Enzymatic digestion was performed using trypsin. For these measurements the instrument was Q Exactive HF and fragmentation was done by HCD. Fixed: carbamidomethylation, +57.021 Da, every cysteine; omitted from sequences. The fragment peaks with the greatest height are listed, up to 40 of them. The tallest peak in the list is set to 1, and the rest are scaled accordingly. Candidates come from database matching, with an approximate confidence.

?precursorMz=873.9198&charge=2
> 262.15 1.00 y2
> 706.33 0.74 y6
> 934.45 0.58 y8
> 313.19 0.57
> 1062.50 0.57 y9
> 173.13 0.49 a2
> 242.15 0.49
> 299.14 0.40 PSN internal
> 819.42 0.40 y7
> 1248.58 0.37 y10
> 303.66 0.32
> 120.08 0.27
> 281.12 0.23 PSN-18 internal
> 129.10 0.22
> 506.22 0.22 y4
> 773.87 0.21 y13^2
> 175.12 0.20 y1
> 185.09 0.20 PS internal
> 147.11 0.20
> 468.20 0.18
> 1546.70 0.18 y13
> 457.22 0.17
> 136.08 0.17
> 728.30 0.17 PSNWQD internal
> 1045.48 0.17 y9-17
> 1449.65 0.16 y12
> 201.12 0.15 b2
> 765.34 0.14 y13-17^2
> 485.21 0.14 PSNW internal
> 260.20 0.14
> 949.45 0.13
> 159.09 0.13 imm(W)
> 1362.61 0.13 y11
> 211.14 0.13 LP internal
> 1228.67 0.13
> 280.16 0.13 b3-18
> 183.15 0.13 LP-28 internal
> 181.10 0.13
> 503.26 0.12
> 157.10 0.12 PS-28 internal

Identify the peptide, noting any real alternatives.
{"SLPSNWQDISLEDSR": "confident, 99%"}